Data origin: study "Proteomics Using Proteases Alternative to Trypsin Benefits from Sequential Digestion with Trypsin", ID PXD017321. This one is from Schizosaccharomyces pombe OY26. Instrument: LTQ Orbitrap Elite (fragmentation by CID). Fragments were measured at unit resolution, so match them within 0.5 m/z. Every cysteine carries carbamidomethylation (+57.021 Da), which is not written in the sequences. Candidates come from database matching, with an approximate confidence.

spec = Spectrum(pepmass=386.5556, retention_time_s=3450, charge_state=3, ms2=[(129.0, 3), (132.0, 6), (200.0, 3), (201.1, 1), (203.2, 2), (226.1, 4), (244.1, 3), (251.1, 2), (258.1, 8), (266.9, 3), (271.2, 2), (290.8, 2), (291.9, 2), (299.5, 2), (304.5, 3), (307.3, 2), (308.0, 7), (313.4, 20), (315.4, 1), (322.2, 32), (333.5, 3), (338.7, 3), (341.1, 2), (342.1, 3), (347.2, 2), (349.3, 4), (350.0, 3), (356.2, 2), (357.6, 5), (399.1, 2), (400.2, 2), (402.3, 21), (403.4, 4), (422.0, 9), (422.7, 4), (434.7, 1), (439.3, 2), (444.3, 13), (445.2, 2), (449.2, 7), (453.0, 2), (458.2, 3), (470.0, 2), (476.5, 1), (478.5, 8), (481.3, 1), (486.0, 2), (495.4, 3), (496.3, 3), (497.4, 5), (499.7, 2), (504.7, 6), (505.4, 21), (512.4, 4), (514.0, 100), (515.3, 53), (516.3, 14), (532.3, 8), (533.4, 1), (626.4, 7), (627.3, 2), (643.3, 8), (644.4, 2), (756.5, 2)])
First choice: DKAEAQLKAAL - high
Precursor mass error: -0.2 ppm | Explained intensity: 55% | Bond coverage: 6 of 10
Ion assignments: 514.0 b10(2+) | 515.3 y5 or b5 | 322.2 y6(2+) or b6(2+) | 402.3 y4 | 444.3 b4 | 422.0 y8(2+) | 643.3 b6 or y6 | 132.0 y1 | 226.1 b2-18 | 403.4 y4 iso1 | 244.1 b2 | 203.2 y2 | 445.2 b4 iso1